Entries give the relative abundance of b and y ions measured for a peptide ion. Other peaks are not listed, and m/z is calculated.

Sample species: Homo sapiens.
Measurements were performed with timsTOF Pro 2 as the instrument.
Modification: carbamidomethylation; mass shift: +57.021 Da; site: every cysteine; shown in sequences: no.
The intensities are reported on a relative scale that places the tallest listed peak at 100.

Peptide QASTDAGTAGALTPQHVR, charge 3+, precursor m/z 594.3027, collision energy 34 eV
274.19 (rel. 19) = y2
461.27 (rel. 69) = y8++
503.21 (rel. 32) = b5
525.30 (rel. 72) = y10++
539.30 (rel. 30) = y4
631.27 (rel. 21) = b7
636.36 (rel. 62) = y5
639.85 (rel. 28) = y13++
732.32 (rel. 19) = b8
737.41 (rel. 56) = y6
850.49 (rel. 13) = y7
860.37 (rel. 100) = b10
978.55 (rel. 6) = y9
1049.59 (rel. 6) = y10
1207.65 (rel. 29) = y12
1278.69 (rel. 6) = y13

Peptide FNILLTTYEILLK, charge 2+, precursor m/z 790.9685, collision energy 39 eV
262.12 (rel. 90) = b2
373.28 (rel. 90) = y3
375.20 (rel. 27) = b3
486.36 (rel. 68) = y4
488.29 (rel. 100) = b4
778.47 (rel. 11) = y6
879.52 (rel. 31) = y7
980.57 (rel. 71) = y8
1093.65 (rel. 50) = y9
1206.73 (rel. 94) = y10
1319.82 (rel. 20) = y11

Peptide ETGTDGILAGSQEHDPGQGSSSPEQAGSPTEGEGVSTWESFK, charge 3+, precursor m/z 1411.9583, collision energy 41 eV
504.19 (rel. 26) = b5
510.26 (rel. 49) = y4
674.30 (rel. 68) = b7
797.38 (rel. 57) = y6
858.42 (rel. 91) = b9
915.44 (rel. 59) = b10
948.93 (rel. 100) = y18++
1040.50 (rel. 35) = y9
1061.98 (rel. 83) = y20++
1341.08 (rel. 37) = b28++
1456.66 (rel. 55) = y13

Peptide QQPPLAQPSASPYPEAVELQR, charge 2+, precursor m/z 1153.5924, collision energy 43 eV
635.35 (rel. 63) = b6
763.41 (rel. 100) = b7
941.51 (rel. 64) = y8
1105.56 (rel. 65) = b11
1543.78 (rel. 46) = y14

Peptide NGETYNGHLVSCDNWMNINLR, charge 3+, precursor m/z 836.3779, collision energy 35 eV
288.20 (rel. 34) = y2
301.11 (rel. 38) = b3
380.71 (rel. 100) = y6++
402.16 (rel. 18) = b4
402.25 (rel. 14) = y3
493.72 (rel. 28) = b9++
515.33 (rel. 35) = y4
629.37 (rel. 42) = y5
668.30 (rel. 32) = y10++
711.82 (rel. 38) = y11++
760.41 (rel. 39) = y6
761.35 (rel. 21) = y12++
781.32 (rel. 25) = b14++
873.35 (rel. 4) = b8
874.36 (rel. 50) = b15++
946.49 (rel. 36) = y7
971.95 (rel. 38) = y16++
986.43 (rel. 11) = b9
1053.49 (rel. 9) = y17++
1060.54 (rel. 38) = y8
1104.01 (rel. 25) = y18++
1168.53 (rel. 9) = y19++
1172.53 (rel. 5) = b11
1175.56 (rel. 17) = y9
1335.59 (rel. 26) = y10
1521.69 (rel. 21) = y12
1561.63 (rel. 13) = b14

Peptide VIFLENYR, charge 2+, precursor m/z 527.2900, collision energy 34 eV
338.18 (rel. 29) = y2
452.23 (rel. 23) = y3
581.27 (rel. 45) = y4
694.35 (rel. 100) = y5
841.42 (rel. 69) = y6
954.50 (rel. 19) = y7

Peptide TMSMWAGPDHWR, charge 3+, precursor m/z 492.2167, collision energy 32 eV
249.63 (rel. 100) = y3++
355.67 (rel. 18) = y5++
361.20 (rel. 18) = y2
419.70 (rel. 45) = y7++
498.26 (rel. 65) = y3
512.74 (rel. 63) = y8++
578.26 (rel. 48) = y9++
710.34 (rel. 50) = y5
767.36 (rel. 74) = y6
838.40 (rel. 42) = y7
1024.47 (rel. 62) = y8

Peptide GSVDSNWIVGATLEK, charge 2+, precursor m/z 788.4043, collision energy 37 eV
244.13 (rel. 16) = b3
276.16 (rel. 9) = y2
359.16 (rel. 25) = b4
389.24 (rel. 13) = y3
446.19 (rel. 26) = b5
490.29 (rel. 30) = y4
560.23 (rel. 19) = b6
561.32 (rel. 10) = y5
618.35 (rel. 100) = y6
717.41 (rel. 71) = y7
746.31 (rel. 20) = b7
830.50 (rel. 11) = y8
859.39 (rel. 10) = b8
958.46 (rel. 4) = b9
1015.48 (rel. 6) = b10
1016.58 (rel. 44) = y9
1086.52 (rel. 11) = b11
1130.62 (rel. 13) = y10
1217.65 (rel. 10) = y11
1332.68 (rel. 12) = y12
1429.70 (rel. 7) = b14

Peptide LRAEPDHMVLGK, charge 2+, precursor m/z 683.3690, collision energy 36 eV
317.22 (rel. 24) = y3
416.29 (rel. 48) = y4
470.27 (rel. 100) = b4
547.33 (rel. 60) = y5
682.35 (rel. 58) = b6
684.39 (rel. 86) = y6
819.41 (rel. 34) = b7
950.45 (rel. 30) = b8
1049.52 (rel. 83) = b9
1162.60 (rel. 62) = b10

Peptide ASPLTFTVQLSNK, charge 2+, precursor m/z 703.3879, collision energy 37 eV
348.19 (rel. 49) = y3
369.21 (rel. 92) = b4
461.27 (rel. 44) = y4
470.26 (rel. 54) = b5
589.33 (rel. 71) = y5
688.40 (rel. 35) = y6
789.45 (rel. 100) = y7
936.51 (rel. 42) = y8
1037.56 (rel. 49) = y9
1150.65 (rel. 58) = y10
1247.70 (rel. 39) = y11

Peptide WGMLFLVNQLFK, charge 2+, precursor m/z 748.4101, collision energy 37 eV
244.11 (rel. 91) = b2
294.18 (rel. 81) = y2
375.15 (rel. 77) = b3
407.27 (rel. 31) = y3
488.23 (rel. 92) = b4
535.32 (rel. 82) = y4
649.37 (rel. 74) = y5
748.44 (rel. 12) = y6
861.52 (rel. 100) = y7
1008.59 (rel. 24) = y8
1252.71 (rel. 56) = y10
1309.73 (rel. 26) = y11

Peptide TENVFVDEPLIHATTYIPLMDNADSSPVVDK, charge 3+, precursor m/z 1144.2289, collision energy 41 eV
345.14 (rel. 47) = b3
444.21 (rel. 28) = b4
591.28 (rel. 27) = b5
644.36 (rel. 19) = y6
690.35 (rel. 34) = b6
744.36 (rel. 100) = y14++
800.90 (rel. 16) = y15++
805.37 (rel. 16) = b7
846.42 (rel. 20) = y8
915.95 (rel. 48) = b16++
972.49 (rel. 43) = b17++
1021.02 (rel. 54) = b18++
1077.56 (rel. 15) = b19++
1144.55 (rel. 47) = b10
1146.53 (rel. 11) = y11
1249.14 (rel. 23) = y23++
1277.57 (rel. 15) = y12
1371.17 (rel. 31) = y25++
1487.70 (rel. 14) = y14